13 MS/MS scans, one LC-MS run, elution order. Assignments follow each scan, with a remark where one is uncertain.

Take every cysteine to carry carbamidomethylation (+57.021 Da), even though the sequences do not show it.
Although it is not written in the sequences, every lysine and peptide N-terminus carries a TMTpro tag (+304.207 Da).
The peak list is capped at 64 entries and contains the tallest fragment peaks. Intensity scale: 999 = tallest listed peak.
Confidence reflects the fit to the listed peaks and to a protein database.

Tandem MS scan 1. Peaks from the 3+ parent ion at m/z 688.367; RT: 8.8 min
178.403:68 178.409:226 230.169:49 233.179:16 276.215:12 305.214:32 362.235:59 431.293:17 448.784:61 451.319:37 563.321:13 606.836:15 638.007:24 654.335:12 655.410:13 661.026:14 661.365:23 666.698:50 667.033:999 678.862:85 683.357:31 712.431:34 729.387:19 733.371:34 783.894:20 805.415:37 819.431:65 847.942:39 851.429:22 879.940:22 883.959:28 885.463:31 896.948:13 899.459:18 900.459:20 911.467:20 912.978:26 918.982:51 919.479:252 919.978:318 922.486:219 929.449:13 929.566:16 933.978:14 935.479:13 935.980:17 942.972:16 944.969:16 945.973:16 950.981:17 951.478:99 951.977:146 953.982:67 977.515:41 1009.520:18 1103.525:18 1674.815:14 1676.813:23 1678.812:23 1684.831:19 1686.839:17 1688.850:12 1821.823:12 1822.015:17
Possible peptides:
* GPM[Oxidation]TGSSGGDR[Dimethyl]GGFK: 40%
* none of these: 60%
Matched peaks: {"y1": 451.32, "y3": 655.41, "y4": 712.43, "y5 2+": 448.78, "y8 2+": 563.32, "y9 2+": 606.84, "y11 2+": 678.86, "y12 2+": 729.39, "b1": 362.24, "b6": 851.43, "y14-NH3": 1684.83, "b10-CH4SO": 1103.53, "a2": 431.29, "precursor-CH4SO 3+": 667.03, "intact tag": 305.21}

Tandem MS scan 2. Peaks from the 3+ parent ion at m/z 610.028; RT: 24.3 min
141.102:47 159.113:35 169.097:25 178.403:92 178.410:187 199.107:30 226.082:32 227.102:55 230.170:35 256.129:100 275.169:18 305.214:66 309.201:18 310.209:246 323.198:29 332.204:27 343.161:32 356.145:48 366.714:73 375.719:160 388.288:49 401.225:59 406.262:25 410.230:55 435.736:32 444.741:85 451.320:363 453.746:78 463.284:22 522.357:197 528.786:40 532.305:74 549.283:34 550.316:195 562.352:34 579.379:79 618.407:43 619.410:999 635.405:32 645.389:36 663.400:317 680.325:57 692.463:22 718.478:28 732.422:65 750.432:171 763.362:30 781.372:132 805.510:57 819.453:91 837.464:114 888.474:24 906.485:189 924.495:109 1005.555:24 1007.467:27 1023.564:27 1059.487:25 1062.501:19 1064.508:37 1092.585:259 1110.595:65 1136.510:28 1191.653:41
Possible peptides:
* TGSISSSVSVPAK: 99%
PTMs: only the fixed ones
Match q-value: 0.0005
Source protein: Zinc finger CCCH domain-containing protein 14 (ZC3H14, Q6PJT7)
Location: 325-337
Matched peaks: {"y1": 451.32, "y2": 522.36, "y3": 619.41, "y3 2+": 310.21, "y4": 718.48, "y5": 805.51, "b1": 406.26, "b2": 463.28, "b3": 550.32, "b4": 663.40, "b5": 750.43, "b6": 837.46, "b7": 924.50, "b8": 1023.56, "b9": 1110.60, "b3-H2O": 532.31, "b4-H2O": 645.39, "b5-H2O": 732.42, "b6-H2O": 819.45, "b7-H2O": 906.49, "b8-H2O": 1005.56, "b9-H2O": 1092.59, "b10-H2O": 1191.65, "a4": 635.41, "internal-PA-CO": 141.10, "internal-PA": 169.10, "intact tag": 305.21}

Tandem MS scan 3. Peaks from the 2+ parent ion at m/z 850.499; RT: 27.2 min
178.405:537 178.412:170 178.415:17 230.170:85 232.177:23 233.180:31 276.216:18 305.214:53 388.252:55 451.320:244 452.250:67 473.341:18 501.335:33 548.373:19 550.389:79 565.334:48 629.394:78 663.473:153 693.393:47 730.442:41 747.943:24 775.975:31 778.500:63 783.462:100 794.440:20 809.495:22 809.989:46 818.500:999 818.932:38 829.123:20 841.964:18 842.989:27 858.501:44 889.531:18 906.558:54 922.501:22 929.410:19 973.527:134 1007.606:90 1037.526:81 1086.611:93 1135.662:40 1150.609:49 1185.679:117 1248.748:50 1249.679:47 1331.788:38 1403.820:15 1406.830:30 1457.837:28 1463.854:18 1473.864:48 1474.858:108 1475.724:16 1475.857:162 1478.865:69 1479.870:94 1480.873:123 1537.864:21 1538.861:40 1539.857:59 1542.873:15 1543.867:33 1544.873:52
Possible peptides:
* M[Oxidation]LQTQDLVK: 99%
PTMs: oxidation on M1
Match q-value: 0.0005
Source protein: Delta(3,5)-Delta(2,4)-dienoyl-CoA isomerase, mitochondrial (ECH1, Q13011)
Location: 301-309
Matched peaks: {"y1": 451.32, "y2": 550.39, "y3": 663.47, "y4": 778.50, "y5": 906.56, "y6": 1007.61, "y7": 1135.66, "y8": 1248.75, "b1": 452.25, "b2": 565.33, "b3": 693.39, "b4": 794.44, "b5": 922.50, "b6": 1037.53, "b7": 1150.61, "b8": 1249.68, "y5-NH3": 889.53, "b2-CH4SO": 501.34, "b3-CH4SO": 629.39, "b4-CH4SO": 730.44, "b5-CH4SO": 858.50, "b6-CH4SO": 973.53, "b7-CH4SO": 1086.61, "b8-CH4SO": 1185.68, "precursor-CH4SO 2+": 818.50, "intact tag": 305.21}

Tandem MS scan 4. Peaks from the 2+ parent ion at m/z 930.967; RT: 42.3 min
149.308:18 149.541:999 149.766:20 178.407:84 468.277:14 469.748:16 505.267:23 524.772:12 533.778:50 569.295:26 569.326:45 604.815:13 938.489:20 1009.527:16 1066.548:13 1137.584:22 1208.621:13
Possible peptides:
* YTPSGQAGAAASESLF: 90%
PTMs: only the fixed ones
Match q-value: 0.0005
Source protein: Fructose-bisphosphate aldolase A (ALDOA, P04075)
Location: 343-358
Matched peaks: {"b1": 468.28, "b2": 569.33, "b6": 938.49, "b7": 1009.53, "b8": 1066.55, "b9": 1137.58, "b10": 1208.62}

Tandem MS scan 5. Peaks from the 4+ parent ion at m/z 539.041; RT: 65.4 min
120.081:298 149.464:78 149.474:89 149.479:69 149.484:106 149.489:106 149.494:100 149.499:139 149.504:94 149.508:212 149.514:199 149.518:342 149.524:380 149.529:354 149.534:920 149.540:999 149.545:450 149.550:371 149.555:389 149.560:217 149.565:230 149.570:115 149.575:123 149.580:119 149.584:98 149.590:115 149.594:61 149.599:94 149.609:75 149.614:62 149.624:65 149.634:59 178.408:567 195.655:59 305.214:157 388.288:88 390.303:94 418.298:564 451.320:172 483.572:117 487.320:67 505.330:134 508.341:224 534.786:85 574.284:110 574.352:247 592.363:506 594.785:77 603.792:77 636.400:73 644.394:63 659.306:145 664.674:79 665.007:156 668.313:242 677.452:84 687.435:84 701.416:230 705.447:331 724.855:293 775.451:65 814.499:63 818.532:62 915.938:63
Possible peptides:
* ISSLLEEQFQQGK with a calcium ion in place of two protons (+37.947 Da); the site is not settled: 90%
Source protein: Small ribosomal subunit protein eS8 (RPS8, P62241)
Location: 158-170
Matched peaks: {"y1": 451.32, "y2": 508.34, "y3": 636.40, "y7 2+": 603.79, "y8 2+": 668.31, "y9 2+": 724.86, "b1": 418.30, "b2": 505.33, "b3": 592.36, "b4": 705.45, "b5": 818.53, "y7-H2O 2+": 594.79, "y8-H2O 2+": 659.31, "b2-H2O": 487.32, "b3-H2O": 574.35, "b4-H2O": 687.44, "a1": 390.30, "a4": 677.45, "precursor-NH3 4+": 534.79, "immonium F": 120.08, "intact tag": 305.21}

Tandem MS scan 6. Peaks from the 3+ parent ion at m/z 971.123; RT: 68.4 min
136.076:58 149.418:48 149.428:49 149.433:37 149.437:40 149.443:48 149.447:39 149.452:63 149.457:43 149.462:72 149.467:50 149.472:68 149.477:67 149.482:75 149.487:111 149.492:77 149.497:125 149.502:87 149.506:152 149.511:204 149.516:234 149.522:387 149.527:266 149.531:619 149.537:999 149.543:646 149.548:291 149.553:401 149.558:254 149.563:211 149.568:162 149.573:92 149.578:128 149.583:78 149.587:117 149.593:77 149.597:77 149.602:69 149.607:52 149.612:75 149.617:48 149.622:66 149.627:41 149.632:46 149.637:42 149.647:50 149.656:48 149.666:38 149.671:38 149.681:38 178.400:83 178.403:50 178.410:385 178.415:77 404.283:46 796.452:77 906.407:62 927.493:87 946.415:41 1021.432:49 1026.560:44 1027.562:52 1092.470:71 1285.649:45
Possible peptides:
* VFGTSMVEEYEEIADSQYHSER at M+1: 70%
* none of these: 30%
Matched peaks: {"y7": 906.41, "y8": 1021.43, "y9": 1092.47, "b1": 404.28, "b5": 796.45, "b6": 927.49, "b7": 1026.56, "immonium Y": 136.08, "b7 M+1": 1027.56}

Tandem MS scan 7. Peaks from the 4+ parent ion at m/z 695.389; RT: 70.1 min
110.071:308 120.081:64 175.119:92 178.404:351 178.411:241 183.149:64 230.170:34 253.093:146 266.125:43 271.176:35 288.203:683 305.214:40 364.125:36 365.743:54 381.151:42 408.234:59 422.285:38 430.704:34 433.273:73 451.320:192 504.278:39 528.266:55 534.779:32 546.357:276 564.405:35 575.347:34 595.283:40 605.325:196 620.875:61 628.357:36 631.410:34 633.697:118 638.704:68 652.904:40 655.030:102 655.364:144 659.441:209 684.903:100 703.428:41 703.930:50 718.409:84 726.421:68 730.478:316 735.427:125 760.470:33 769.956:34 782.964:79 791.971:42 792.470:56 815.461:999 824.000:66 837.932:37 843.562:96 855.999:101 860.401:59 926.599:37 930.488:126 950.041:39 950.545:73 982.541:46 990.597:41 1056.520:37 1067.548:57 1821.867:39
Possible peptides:
* AGLLALM[Oxidation]LHQTIQHDPLTTDLR at M+1: 99%
PTMs: oxidation on M7
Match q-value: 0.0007
Source protein: CXXC-type zinc finger protein 1 (CXXC1, Q9P0U4)
Location: 630-651
Matched peaks: {"y1": 175.12, "y2": 288.20, "y4": 504.28, "y5": 605.33, "y6": 718.41, "y7": 815.46, "y7 2+": 408.23, "y8": 930.49, "y9": 1067.55, "y14 2+": 837.93, "b2": 433.27, "b3": 546.36, "b4": 659.44, "b5": 730.48, "b6": 843.56, "b7": 990.60, "b9 2+": 620.88, "b10 2+": 684.90, "b11 2+": 735.43, "b12 2+": 791.97, "b13 2+": 856.00, "b15 3+": 655.03, "y2-NH3": 271.18, "b7-CH4SO": 926.60, "b11-H2O 2+": 726.42, "b12-H2O 2+": 782.96, "internal-HD": 253.09, "internal-HQ": 266.13, "internal-QHD": 381.15, "internal-PLTTD": 528.27, "immonium H": 110.07, "intact tag": 305.21, "b15 3+ M+1": 655.36, "b12 2+ M+1": 792.47}

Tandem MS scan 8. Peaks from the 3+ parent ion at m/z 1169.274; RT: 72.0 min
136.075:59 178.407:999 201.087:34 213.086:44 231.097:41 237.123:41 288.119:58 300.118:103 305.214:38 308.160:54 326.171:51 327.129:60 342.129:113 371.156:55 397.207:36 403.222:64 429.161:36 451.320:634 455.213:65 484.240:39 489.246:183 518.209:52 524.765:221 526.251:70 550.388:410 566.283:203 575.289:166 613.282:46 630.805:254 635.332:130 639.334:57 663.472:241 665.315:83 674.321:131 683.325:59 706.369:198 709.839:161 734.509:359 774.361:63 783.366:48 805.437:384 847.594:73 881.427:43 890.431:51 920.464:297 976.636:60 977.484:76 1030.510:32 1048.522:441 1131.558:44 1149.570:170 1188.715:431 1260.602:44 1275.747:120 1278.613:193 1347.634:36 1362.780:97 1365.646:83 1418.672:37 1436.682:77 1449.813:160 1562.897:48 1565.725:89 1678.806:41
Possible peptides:
* TNDAVDGATESAELTYISSSPDEIALVK at M+1: 99%
PTMs: only the fixed ones
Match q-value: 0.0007
Source protein: Phospholipid-transporting ATPase IG (ATP11C, Q8NB49)
Location: 479-506
Matched peaks: {"y1": 451.32, "y2": 550.39, "y3": 663.47, "y4": 734.51, "y5": 847.59, "y6": 976.64, "y8": 1188.72, "y9": 1275.75, "y10": 1362.78, "y11": 1449.81, "y12": 1562.90, "b3": 635.33, "b4": 706.37, "b5": 805.44, "b6": 920.46, "b7": 977.48, "b8": 1048.52, "b9": 1149.57, "b10": 1278.61, "b11": 1365.65, "b12": 1436.68, "b13": 1565.73, "b14": 1678.81, "b8-H2O": 1030.51, "b9-H2O": 1131.56, "b10-H2O": 1260.60, "b11-H2O": 1347.63, "b12-H2O": 1418.67, "internal-AE": 201.09, "internal-PD": 213.09, "internal-TE": 231.10, "internal-ESA": 288.12, "internal-SPD": 300.12, "internal-PDE": 342.13, "internal-SPDE": 429.16, "internal-PDEI": 455.21, "internal-PDEIA": 526.25, "internal-PDEIAL": 639.33, "immonium Y": 136.08, "intact tag": 305.21}

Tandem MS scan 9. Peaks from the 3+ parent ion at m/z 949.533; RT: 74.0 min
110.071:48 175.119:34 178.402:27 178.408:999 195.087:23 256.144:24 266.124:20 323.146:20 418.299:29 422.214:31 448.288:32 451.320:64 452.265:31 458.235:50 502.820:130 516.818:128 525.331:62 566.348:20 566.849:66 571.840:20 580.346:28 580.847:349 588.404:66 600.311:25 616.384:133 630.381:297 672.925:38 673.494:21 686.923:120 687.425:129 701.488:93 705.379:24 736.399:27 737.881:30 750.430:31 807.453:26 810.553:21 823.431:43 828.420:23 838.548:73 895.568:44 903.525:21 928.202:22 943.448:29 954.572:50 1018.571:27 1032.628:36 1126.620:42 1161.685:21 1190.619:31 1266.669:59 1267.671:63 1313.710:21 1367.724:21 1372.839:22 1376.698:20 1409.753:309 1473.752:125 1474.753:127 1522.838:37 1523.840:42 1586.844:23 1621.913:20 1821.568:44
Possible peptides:
* IGLIHGHQVIPWGDM[Oxidation]ASLALLQR at M+1: 99%
PTMs: oxidation on M15
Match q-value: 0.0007
Source protein: Vacuolar protein sorting-associated protein 29 (VPS29, Q9UBQ0)
Location: 82-104
Matched peaks: {"y1": 175.12, "y9": 1018.57, "y11": 1190.62, "y12": 1376.70, "y13": 1473.75, "y14": 1586.84, "b1": 418.30, "b3": 588.40, "b4": 701.49, "b5": 838.55, "b6": 895.57, "b6 2+": 448.29, "b7": 1032.63, "b7 2+": 516.82, "b8 2+": 580.85, "b9 2+": 630.38, "b10": 1372.84, "b10 2+": 686.92, "y9-CH4SO": 954.57, "y11-CH4SO": 1126.62, "y13-CH4SO": 1409.75, "y14-CH4SO": 1522.84, "y15-CH4SO": 1621.91, "b8-H2O 2+": 571.84, "a4": 673.49, "a5": 810.55, "internal-GHQ": 323.15, "internal-GHQV": 422.21, "immonium H": 110.07, "b10 2+ M+1": 687.43, "y13 M+1": 1474.75, "y14-CH4SO M+1": 1523.84}

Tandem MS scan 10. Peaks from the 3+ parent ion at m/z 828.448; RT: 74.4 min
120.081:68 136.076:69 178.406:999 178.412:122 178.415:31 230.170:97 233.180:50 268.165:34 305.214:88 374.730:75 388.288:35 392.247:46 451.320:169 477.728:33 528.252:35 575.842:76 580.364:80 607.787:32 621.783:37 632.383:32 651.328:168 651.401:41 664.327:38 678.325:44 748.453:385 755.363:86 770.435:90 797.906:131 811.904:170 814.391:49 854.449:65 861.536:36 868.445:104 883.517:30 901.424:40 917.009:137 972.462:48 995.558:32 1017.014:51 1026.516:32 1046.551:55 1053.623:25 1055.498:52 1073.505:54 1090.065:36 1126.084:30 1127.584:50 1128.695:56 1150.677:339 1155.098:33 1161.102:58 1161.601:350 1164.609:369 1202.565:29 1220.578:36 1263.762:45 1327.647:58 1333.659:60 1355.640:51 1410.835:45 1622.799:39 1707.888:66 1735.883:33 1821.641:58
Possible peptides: no reliable match

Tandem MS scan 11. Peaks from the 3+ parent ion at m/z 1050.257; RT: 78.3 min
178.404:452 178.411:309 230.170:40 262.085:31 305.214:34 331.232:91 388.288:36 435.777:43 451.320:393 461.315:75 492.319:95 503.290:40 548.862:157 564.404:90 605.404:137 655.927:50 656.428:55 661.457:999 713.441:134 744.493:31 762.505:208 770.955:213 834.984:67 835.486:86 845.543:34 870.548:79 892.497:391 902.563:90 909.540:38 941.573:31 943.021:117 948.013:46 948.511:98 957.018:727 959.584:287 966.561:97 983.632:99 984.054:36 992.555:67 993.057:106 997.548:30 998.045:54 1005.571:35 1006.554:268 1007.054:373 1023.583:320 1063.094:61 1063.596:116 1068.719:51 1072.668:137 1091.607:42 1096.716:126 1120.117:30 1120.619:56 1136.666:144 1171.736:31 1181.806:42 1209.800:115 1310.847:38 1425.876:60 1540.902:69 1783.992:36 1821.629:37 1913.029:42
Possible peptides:
* RPNVVLLLTDDQDEVLGGM[Oxidation]TPLK at M+1: 99%
PTMs: oxidation on M19
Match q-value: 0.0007
Source protein: N-acetylglucosamine-6-sulfatase (GNS, P15586)
Location: 46-68
Matched peaks: {"y1": 451.32, "y2": 564.40, "y3": 661.46, "y3 2+": 331.23, "y4": 762.51, "y5": 909.54, "y6": 966.56, "y7": 1023.58, "y8": 1136.67, "b1": 461.32, "b5": 870.55, "b5 2+": 435.78, "b6": 983.63, "b6 2+": 492.32, "b7": 1096.72, "b7 2+": 548.86, "b8": 1209.80, "b8 2+": 605.40, "b9": 1310.85, "b9 2+": 655.93, "b10": 1425.88, "b10 2+": 713.44, "b11": 1540.90, "b11 2+": 770.96, "b12 2+": 834.98, "b13": 1783.99, "b13 2+": 892.50, "b14": 1913.03, "b14 2+": 957.02, "b15 2+": 1006.55, "b16 2+": 1063.09, "b17 2+": 1091.61, "b18 2+": 1120.12, "y4-H2O": 744.49, "y5-CH4SO": 845.54, "y6-CH4SO": 902.56, "y7-CH4SO": 959.58, "y7-H2O": 1005.57, "y7-H2O 2+": 503.29, "y8-CH4SO": 1072.67, "y9-CH4SO": 1171.74, "b14-H2O 2+": 948.01, "b14-NH3 2+": 948.51, "b15-H2O 2+": 997.55, "b15-NH3 2+": 998.05, "a7": 1068.72, "a8": 1181.81, "internal-GGM[Oxidation]": 262.09, "intact tag": 305.21, "b9 2+ M+1": 656.43, "b12 2+ M+1": 835.49, "b15 2+ M+1": 1007.05, "b16 2+ M+1": 1063.60, "b18 2+ M+1": 1120.62}

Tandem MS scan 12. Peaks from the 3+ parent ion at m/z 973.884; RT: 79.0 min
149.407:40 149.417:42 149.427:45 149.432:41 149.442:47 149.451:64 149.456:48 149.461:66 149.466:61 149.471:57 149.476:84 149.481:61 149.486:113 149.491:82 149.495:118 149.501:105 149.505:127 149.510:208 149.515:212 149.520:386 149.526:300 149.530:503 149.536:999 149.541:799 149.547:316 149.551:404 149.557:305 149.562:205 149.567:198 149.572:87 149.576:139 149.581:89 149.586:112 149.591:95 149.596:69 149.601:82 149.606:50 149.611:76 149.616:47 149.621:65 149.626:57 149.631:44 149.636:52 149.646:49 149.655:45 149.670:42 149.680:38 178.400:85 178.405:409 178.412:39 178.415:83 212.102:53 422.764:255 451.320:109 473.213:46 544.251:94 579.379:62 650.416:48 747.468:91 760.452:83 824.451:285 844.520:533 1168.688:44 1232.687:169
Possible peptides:
* M[Oxidation]TLGTPPTLPNFNALSVPPAGAK at M+1: 90%
PTMs: oxidation on M1
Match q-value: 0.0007
Source protein: SCY1-like protein 2 (SCYL2, Q6P3W7)
Location: 806-828
Matched peaks: {"y1": 451.32, "y3": 579.38, "y4": 650.42, "y5": 747.47, "y6": 844.52, "y6 2+": 422.76, "b5": 824.45, "b9": 1232.69, "b5-CH4SO": 760.45, "b9-CH4SO": 1168.69}

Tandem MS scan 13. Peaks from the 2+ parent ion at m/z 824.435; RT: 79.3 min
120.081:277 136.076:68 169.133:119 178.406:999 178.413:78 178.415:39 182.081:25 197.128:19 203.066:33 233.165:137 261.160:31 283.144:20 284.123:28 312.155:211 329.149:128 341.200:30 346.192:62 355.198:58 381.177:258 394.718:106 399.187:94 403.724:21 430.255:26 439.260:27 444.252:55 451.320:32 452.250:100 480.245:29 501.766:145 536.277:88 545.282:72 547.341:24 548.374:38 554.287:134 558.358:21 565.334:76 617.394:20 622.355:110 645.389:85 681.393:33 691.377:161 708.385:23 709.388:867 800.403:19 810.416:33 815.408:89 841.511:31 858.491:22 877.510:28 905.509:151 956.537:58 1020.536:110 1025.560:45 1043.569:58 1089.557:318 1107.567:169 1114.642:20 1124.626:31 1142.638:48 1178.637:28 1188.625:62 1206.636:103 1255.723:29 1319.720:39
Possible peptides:
* M[Oxidation]LGSPVDSVLFY: 99%
PTMs: oxidation on M1
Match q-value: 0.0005
Source protein: Catenin beta-1 (CTNNB1, P35222)
Location: 243-254
Matched peaks: {"y1": 182.08, "y2": 329.15, "b1": 452.25, "b2": 565.33, "b3": 622.36, "b4": 709.39, "b6": 905.51, "b7": 1020.54, "b8": 1107.57, "b9": 1206.64, "b10": 1319.72, "b3-CH4SO": 558.36, "b4-CH4SO": 645.39, "b4-H2O": 691.38, "b6-CH4SO": 841.51, "b7-CH4SO": 956.54, "b8-CH4SO": 1043.57, "b8-H2O": 1089.56, "b9-CH4SO": 1142.64, "b9-H2O": 1188.63, "b10-CH4SO": 1255.72, "a4": 681.39, "a6": 877.51, "a9": 1178.64, "internal-PV-CO": 169.13, "internal-PV": 197.13, "internal-DS": 203.07, "internal-LF-CO": 233.17, "internal-LF": 261.16, "internal-PVD": 312.16, "internal-LGSP": 355.20, "internal-SPVD": 399.19, "immonium F": 120.08, "immonium Y": 136.08}

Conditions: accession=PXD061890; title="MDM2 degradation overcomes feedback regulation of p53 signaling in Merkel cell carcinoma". The sample was obtained from Homo sapiens. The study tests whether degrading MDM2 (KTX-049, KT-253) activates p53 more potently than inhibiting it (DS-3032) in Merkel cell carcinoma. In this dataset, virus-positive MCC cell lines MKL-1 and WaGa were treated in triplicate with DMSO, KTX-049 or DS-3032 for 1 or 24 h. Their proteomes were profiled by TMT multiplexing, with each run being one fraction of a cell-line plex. Digest: trypsin. For these measurements the instrument was Orbitrap Fusion Lumos and fragmentation was done by HCD.